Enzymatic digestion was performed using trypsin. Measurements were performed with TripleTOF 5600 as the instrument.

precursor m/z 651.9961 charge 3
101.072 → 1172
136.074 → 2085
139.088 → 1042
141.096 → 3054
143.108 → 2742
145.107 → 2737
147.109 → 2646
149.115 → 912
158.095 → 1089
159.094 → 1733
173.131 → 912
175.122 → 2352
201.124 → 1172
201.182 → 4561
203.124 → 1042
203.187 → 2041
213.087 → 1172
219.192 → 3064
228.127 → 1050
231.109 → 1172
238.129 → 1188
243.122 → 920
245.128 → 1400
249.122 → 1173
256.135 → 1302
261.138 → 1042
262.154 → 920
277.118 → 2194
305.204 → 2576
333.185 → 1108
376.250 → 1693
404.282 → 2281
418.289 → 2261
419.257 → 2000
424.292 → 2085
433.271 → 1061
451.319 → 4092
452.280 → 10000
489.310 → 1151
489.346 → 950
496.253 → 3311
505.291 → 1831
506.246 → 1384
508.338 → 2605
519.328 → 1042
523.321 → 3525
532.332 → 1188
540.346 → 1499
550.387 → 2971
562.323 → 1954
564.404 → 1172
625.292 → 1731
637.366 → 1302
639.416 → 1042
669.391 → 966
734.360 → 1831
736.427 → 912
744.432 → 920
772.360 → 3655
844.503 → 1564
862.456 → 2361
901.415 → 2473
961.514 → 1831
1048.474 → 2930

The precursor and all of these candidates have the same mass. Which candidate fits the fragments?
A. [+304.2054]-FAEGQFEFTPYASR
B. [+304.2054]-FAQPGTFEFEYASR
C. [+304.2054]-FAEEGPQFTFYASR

Answer: B
Matched b and y ions by option: 5 for A, 9 for B and 5 for C.

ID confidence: secure
Peak identities:
101.072  immonium Q
136.074  immonium Y
158.095  y1-NH3
245.128  y2-NH3
262.154  y2
333.185  y3
424.292  a1
452.280  b1
496.253  y4
523.321  b2
625.292  y5
772.360  y6
901.415  y7
1048.474  y8